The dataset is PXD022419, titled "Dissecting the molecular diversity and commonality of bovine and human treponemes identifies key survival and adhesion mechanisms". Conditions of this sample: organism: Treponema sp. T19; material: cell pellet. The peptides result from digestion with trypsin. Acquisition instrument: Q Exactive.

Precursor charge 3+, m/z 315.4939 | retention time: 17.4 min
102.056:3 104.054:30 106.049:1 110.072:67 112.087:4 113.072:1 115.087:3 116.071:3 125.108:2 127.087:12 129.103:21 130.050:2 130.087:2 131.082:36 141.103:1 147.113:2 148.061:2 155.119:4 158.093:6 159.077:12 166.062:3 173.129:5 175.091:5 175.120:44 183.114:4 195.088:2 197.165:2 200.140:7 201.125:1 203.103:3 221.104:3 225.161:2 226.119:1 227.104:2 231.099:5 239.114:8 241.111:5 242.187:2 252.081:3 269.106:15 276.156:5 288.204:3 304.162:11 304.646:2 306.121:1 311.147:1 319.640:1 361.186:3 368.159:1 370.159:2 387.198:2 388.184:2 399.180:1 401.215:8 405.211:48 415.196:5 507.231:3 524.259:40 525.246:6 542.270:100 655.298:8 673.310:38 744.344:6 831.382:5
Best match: LSAMHTER (almost certain, 99%)
Precursor mass error: +5.6 ppm | Matched intensity: 81% | Cleavages seen: 7 of 7 | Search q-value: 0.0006 | Protein match: V-type ATP synthase subunit I (HMPREF9195_00226, A0AA87TFG3) | Precursor neutral mass: 943.460 Da
Ions assigned:
mz,ion
102.056,Imm-E
104.054,Imm-M
110.072,Imm-H
112.087,Imm-R-NH3
131.082,int(SA-CO)
158.093,y1-NH3
159.077,int(SA)
173.129,a2
175.120,y1
183.114,b2-H2O
201.125,b2
203.103,int(TE-CO)
221.104,int(HT-H2O)
231.099,int(TE)
239.114,int(HT)
241.111,int(MH-CO)
269.106,int(MH)
304.162,y2
368.159,int(HTE)
387.198,y3-H2O
388.184,y3-NH3
405.211,y3
524.259,y4-H2O
525.246,y4-NH3
542.270,y4
655.298,y5-H2O
673.310,y5
744.344,y6
831.382,y7